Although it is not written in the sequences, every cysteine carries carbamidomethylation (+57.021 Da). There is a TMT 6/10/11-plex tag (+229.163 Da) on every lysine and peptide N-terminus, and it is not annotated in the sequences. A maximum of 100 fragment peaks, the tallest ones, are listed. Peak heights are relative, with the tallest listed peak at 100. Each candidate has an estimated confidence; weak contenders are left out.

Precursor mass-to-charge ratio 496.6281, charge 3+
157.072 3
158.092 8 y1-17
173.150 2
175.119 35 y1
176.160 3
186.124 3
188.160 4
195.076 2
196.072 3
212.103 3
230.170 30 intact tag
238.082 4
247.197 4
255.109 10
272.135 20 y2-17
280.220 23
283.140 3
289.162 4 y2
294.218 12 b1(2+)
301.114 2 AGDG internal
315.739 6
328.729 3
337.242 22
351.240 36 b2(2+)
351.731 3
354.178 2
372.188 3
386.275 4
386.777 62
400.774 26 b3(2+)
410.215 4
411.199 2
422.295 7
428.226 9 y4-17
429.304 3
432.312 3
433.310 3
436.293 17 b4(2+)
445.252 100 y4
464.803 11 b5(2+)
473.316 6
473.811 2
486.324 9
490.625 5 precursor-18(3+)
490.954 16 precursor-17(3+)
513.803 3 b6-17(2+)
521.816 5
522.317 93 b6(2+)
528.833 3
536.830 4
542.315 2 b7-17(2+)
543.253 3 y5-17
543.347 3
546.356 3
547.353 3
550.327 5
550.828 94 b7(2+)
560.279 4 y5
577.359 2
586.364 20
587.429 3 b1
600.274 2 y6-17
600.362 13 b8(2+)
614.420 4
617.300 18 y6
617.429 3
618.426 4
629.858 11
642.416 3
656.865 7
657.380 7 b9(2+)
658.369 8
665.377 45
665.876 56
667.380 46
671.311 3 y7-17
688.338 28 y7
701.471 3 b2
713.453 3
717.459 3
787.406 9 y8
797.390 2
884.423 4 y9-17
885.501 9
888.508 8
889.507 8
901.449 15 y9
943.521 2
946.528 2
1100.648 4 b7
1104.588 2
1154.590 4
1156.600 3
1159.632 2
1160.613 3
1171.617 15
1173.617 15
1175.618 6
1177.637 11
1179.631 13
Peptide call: KNVAGDGVNR (99%)
Elemental formula: C57[13C]8H112N18[15N]2O19
Theoretical neutral mass: 1486.8622 Da
Precursor error: +0.2 ppm
Explained intensity: 53%
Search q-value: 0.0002
Protein's organism: Rattus norvegicus
Observed mass: 1486.862 Da
Residues whose order the peaks leave open: none

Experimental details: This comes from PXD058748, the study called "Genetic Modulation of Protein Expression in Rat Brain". Origin (species): Rattus norvegicus. Experimental condition: material: whole brain. Digestion of the proteins employed trypsin. The fragmentation method was HCD, and the measurements were made on Orbitrap Fusion.